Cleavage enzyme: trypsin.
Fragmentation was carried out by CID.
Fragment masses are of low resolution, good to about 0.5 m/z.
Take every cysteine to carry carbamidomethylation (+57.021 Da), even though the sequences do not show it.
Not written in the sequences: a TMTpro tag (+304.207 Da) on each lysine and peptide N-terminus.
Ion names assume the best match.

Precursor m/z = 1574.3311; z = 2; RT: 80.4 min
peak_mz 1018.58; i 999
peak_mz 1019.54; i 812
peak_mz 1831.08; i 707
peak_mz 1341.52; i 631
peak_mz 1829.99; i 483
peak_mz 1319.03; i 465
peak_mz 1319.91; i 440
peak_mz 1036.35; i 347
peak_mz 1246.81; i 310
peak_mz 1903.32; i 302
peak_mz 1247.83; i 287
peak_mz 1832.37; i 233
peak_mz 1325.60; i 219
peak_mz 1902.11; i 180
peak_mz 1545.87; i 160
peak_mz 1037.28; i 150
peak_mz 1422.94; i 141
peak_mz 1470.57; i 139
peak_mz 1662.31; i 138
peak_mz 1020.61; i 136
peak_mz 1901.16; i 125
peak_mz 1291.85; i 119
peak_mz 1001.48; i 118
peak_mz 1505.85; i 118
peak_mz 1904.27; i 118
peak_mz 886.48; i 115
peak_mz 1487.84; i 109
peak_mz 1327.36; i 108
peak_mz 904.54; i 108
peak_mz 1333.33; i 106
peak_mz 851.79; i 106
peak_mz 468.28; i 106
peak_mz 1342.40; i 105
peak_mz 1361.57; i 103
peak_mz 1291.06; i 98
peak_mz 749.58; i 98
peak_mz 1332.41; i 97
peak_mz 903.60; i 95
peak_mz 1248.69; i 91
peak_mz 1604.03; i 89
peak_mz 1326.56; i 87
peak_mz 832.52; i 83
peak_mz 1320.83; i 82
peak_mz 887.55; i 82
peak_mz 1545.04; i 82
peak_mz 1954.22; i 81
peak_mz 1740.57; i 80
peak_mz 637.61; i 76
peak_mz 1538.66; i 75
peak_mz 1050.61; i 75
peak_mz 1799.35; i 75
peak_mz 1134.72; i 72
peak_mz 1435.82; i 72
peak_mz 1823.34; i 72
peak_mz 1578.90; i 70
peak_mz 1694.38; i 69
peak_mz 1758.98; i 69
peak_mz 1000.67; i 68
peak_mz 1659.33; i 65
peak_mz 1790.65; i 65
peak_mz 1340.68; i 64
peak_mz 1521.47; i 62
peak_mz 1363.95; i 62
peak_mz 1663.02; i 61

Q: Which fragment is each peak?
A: 468.28 [b1+] | 749.58 [b4+] | 832.52 [y8+] | 886.48 [b5+] | 887.55 [b5+ M+1] | 1000.67 [y9-H2O+] | 1001.48 [y9-NH3+] | 1018.58 [y9+] | 1019.54 [y9+ M+1] | 1246.81 [y11+] | 1247.83 [y11+ M+1] | 1291.06 [a6+] | 1319.03 [b6+] | 1319.91 [b6+ M+1] | 1340.68 [y21++] | 1361.57 [y12+] | 1545.04 [b8+] | 1604.03 [y14+] | 1659.33 [b9+] | 1758.98 [a10+] | 1829.99 [y16+] | 1902.11 [b11+]

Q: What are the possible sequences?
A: YPALHKPENQDIDWGALEGETR, probability 99%

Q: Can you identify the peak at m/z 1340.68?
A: m/z 1340.68 is due to y21++, that is, the last 21 residues (PALHKPENQDIDWGALEGETR), charge 2+.

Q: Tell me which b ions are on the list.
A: b1, b4, b5, b6, b8, b9 and b11.

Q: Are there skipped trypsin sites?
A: None present.